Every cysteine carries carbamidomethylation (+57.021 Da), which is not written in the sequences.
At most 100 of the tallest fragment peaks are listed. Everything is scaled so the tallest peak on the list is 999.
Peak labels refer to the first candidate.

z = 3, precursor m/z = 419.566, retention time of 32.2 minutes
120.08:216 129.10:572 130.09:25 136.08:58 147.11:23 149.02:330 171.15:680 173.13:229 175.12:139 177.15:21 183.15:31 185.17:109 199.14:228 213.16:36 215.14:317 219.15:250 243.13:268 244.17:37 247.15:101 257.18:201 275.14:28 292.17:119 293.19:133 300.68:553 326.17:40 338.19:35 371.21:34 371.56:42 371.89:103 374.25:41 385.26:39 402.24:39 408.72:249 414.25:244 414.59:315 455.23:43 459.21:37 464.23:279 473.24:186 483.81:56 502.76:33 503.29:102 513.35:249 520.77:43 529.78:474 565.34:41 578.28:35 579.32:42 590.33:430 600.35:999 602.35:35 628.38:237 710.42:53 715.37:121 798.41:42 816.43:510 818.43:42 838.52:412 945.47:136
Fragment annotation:
y1 +R 175.12
y3 +KA 374.25
y4 +E 503.29
y5 +P 600.35
y5++ 300.68
y6 +D 715.37
y7 +T 816.43
y7++ 408.72
y8 +E 945.47
y8++ 473.24
y9++ +L 529.78
y10++ +V 579.32
b2 +VV 199.14
y5-NH3++ 292.17
y7-H2O 798.41
y8-H2O++ 464.23
y9-H2O++ 520.77
a2 171.15
int(VL-CO) 185.17
int(VL) 213.16
int(LE-CO) 215.14
int(LE) 243.13
Peptide: VVLETDPEKAR (99%)
PTMs: none
Theoretical neutral mass: 1255.6772 Da
Bond coverage: 9 of 10

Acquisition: The enzyme used for digestion was trypsin. Setup: Q Exactive, HCD.